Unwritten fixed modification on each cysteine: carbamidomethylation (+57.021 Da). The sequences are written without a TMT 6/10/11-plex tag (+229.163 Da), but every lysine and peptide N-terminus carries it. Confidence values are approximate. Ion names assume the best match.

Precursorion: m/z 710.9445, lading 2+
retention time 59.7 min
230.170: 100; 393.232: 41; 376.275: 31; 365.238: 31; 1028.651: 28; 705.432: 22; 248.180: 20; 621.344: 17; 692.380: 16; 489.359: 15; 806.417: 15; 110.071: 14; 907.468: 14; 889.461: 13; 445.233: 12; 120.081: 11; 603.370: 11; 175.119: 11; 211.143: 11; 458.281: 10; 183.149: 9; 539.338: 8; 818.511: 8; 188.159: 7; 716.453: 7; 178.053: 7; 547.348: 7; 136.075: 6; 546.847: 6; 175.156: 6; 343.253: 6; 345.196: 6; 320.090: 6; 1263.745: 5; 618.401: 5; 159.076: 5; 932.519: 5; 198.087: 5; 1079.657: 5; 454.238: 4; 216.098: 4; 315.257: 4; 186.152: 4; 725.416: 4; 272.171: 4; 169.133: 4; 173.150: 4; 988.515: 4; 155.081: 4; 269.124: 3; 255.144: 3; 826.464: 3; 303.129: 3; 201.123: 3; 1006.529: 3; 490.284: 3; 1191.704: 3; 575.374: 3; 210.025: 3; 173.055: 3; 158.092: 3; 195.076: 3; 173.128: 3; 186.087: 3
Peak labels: y1 +K (376.275); y2 +L (489.359); y3 +E (618.401); y4 +S (705.432); y5 +I (818.511); y7 +PL (1028.651); b1 +Y (393.232); b2 +P (490.284); b3 +L (603.370); b4 +I (716.453); b6 +SE (932.519); a1 (365.238); a3 (575.374); immonium Y (136.075); intact tag (230.170)
Peptide candidates:
  YPLISELK	99%
Modified residues: only the fixed ones
Elemental formula: C62[13C]8H115N11[15N]2O17
Matched intensity: 49%
Bond coverage: 7 of 7

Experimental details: Digested with trypsin.